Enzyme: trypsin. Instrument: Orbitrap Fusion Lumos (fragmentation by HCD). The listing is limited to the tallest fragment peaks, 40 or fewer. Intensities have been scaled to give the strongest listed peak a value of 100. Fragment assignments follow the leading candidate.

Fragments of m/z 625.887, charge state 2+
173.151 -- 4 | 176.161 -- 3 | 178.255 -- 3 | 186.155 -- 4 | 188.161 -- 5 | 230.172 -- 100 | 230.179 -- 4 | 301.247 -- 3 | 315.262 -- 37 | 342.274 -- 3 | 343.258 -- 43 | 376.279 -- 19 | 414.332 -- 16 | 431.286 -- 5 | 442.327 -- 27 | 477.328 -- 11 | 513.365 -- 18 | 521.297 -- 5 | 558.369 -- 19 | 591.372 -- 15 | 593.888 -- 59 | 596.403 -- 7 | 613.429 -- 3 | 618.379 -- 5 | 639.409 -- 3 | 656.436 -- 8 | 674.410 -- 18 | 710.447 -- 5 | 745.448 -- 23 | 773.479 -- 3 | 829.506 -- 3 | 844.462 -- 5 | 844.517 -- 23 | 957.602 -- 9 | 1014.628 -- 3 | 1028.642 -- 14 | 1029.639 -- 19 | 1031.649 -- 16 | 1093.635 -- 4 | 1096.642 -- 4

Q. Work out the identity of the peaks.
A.
230.172,tag ion
315.262,a1
343.258,b1
376.279,y1
414.332,a2
442.327,b2
477.328,y2
513.365,b3
591.372,y3
593.888,prec-CH4SO(2+)
596.403,b4-CH4SO
674.410,y4-CH4SO
710.447,b5-CH4SO
745.448,y5-CH4SO
844.517,y6-CH4SO

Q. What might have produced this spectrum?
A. {"[+229.1629]-IVAM[+15.9949]NTK[+229.1629]": "99%"}

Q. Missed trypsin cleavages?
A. It has none.

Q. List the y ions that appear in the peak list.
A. y1, y2 and y3.

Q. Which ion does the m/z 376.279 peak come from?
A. m/z 376.279 is identified as y1, representing the last residue (K), charge 1+.